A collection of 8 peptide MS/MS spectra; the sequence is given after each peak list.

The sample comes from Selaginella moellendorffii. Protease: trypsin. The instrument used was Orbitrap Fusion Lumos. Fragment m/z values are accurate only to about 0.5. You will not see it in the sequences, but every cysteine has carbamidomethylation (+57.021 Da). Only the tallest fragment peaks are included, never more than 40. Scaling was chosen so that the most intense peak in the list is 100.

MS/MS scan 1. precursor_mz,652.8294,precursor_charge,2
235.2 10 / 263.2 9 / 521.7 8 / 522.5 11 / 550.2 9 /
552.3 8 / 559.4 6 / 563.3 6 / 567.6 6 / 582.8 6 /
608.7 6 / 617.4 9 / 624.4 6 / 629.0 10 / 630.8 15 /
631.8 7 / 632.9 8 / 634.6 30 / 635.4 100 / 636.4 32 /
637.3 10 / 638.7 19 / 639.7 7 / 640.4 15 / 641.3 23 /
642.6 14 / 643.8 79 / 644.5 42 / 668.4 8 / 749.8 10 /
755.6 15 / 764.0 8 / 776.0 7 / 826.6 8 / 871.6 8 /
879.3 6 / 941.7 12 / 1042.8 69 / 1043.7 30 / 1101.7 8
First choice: YVTDASFFGLGK, 99%
Precursor mass error: -0.5 ppm
Intensity explained: 38%
Residues whose order the peaks leave open: Y1-V2, F7-L10, G11-K12
Fragment ions:
235.2  a2
263.2  b2
521.7  y5 or y10^2
550.2  b5
643.8  parent-H2O^2
668.4  y6
755.6  y7
826.6  y8
941.7  y9
1042.8  y10
1043.7  y10 iso1
1101.7  b10

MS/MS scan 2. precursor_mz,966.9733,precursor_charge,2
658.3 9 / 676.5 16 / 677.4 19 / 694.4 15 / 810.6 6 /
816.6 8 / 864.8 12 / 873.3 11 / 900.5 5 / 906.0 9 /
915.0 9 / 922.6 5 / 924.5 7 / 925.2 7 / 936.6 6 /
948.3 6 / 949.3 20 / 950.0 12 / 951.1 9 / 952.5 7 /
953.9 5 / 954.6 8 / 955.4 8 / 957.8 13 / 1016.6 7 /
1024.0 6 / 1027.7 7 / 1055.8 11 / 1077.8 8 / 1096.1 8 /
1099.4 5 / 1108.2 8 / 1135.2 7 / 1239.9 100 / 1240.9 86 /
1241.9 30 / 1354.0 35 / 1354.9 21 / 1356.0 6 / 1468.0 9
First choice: TSYDLNPDYFSALLWK, 90%
Precursor mass error: +0.8 ppm
Intensity explained: 55%
Residues whose order the peaks leave open: T1-S2, Y3-L5, P7-D8, F10-K16
Fragment ions:
676.5  b6-H2O
677.4  b6-NH3
694.4  b6
864.8  y7
873.3  y14^2
1027.7  y8
1239.9  y10
1240.9  y10 iso1
1354.0  y11
1354.9  y11 iso1

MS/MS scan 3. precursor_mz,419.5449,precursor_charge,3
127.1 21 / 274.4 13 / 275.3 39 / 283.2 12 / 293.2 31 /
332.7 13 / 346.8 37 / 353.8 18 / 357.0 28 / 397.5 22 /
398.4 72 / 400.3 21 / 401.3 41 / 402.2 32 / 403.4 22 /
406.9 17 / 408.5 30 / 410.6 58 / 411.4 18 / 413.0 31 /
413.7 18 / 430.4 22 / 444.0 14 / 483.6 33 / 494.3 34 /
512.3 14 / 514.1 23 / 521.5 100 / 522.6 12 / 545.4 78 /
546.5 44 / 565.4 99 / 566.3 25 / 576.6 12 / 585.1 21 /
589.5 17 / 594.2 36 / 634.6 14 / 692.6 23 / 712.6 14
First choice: RLQFFM[+15.9949]QDR, 98%
Precursor mass error: -0.2 ppm
Intensity explained: 40%
Residues whose order the peaks leave open: R1-L2, M6-R9
Fragment ions:
274.4  y4-H2O^2
283.2  y4^2
346.8  b5^2
357.0  y5^2
398.4  b3
400.3  y3-H2O
413.7  parent-H2O^3
430.4  y6^2
494.3  y7^2
545.4  b4
565.4  y4
566.3  y4 iso1
692.6  b5
712.6  y5

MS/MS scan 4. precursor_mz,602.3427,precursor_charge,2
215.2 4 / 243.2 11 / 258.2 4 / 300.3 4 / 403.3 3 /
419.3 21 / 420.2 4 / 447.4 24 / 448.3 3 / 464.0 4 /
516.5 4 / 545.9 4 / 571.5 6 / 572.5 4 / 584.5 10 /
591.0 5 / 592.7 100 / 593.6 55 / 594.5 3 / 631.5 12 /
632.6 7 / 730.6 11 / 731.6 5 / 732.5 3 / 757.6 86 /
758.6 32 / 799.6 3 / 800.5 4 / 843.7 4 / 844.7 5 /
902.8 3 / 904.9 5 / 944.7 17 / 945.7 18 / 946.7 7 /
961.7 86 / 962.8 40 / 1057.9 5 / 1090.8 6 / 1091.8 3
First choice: IEGFPTWIIK, 99%
Precursor mass error: +0.7 ppm
Intensity explained: 56%
Residues whose order the peaks leave open: P5-I8
Fragment ions:
215.2  a2
243.2  b2
300.3  b3
419.3  a4
447.4  b4
448.3  b4 iso1
516.5  a5
545.9  y9^2
757.6  y6
758.6  y6 iso1
904.9  y7
944.7  b8
961.7  y8
962.8  y8 iso1
1057.9  b9
1090.8  y9
1091.8  y9 iso1

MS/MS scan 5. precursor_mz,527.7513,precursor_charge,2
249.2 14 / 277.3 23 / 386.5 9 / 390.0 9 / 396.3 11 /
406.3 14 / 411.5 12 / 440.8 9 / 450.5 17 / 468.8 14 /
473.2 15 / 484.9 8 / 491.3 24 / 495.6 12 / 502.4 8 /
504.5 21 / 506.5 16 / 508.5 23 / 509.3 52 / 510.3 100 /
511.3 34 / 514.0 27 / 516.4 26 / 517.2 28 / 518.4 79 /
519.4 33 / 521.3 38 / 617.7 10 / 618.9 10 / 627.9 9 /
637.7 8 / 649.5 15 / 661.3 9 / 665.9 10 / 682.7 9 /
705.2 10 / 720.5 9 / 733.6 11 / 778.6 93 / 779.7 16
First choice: FEEGAAQFR, 99%
Precursor mass error: +0.1 ppm
Intensity explained: 38%
Residues whose order the peaks leave open: F1-E2, G4-A5, F8-R9
Fragment ions:
277.3  b2
390.0  y7^2
406.3  b3
450.5  y3
516.4  b5-H2O
518.4  parent-H2O^2
521.3  y4
649.5  y6
733.6  b7
778.6  y7
779.7  y7 iso1

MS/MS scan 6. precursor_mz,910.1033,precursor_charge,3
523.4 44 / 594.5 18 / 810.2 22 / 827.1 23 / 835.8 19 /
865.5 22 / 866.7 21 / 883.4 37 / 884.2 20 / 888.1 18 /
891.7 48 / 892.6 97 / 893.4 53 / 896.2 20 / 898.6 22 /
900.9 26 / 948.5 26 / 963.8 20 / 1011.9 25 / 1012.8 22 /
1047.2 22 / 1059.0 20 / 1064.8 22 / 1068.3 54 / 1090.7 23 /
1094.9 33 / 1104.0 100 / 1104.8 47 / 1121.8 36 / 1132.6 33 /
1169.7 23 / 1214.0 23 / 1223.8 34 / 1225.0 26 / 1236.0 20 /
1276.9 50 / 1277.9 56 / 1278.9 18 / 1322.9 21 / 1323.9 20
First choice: SHGPFDGLM[+15.9949]GFSQGAFLAGQLAGYQR, 90%
Precursor mass error: +0.6 ppm
Intensity explained: 49%
Residues whose order the peaks leave open: S1-A15, G23-Y24
Fragment ions:
523.4  y4
594.5  y5
827.1  b16^2
835.8  y7
883.4  b17^2
892.6  y8
893.4  y8 iso1
963.8  y9
1011.9  b20^2
1068.3  b21^2
1104.0  b22^2
1214.0  b24^2
1223.8  y11
1225.0  y11 iso1
1277.9  b25^2

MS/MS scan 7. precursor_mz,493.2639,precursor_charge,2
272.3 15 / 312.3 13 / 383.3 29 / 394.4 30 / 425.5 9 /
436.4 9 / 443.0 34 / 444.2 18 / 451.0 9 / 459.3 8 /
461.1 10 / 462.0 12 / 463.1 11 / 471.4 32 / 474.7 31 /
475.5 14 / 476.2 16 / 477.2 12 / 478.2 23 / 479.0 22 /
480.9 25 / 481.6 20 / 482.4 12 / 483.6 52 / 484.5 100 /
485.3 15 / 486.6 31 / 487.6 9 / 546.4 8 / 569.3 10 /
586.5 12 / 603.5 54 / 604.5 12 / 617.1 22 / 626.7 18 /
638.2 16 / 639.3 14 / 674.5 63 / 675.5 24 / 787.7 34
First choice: TPIAGYAHR, 99%
Precursor mass error: -0.9 ppm
Intensity explained: 44%
Residues whose order the peaks leave open: Y6-R9
Fragment ions:
312.3  y2 or b3
383.3  y3 or b4
394.4  y7^2
443.0  y8^2
484.5  parent-H2O^2
546.4  y4
603.5  y5
604.5  y5 iso1
674.5  y6
675.5  y6 iso1
787.7  y7

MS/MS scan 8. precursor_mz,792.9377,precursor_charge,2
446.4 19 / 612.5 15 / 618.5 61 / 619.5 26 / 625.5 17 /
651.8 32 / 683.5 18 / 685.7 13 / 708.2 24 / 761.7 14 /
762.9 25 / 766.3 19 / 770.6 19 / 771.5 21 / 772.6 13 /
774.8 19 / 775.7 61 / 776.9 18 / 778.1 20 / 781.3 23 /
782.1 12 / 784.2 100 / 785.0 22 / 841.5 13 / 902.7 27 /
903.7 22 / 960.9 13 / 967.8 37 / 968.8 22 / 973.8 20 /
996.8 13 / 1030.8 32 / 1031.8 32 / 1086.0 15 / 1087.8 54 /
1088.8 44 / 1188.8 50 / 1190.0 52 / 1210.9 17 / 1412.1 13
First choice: VAIITGGANGIGDATVR, 99%
Precursor mass error: -1.4 ppm
Intensity explained: 61%
Residues whose order the peaks leave open: V1-A2, N9-I11, G12-D13, T15-R17
Fragment ions:
446.4  y4
612.5  b7
618.5  y6
619.5  y6 iso1
651.8  y14^2
683.5  b8
708.2  y15^2
770.6  y8-H2O
771.5  y8-NH3
772.6  y8-NH3 iso1
784.2  parent-H2O^2
902.7  y9
967.8  b11
968.8  b11 iso1
973.8  y10
996.8  a12
1030.8  y11
1087.8  y12
1088.8  y12 iso1
1188.8  y13
1210.9  b14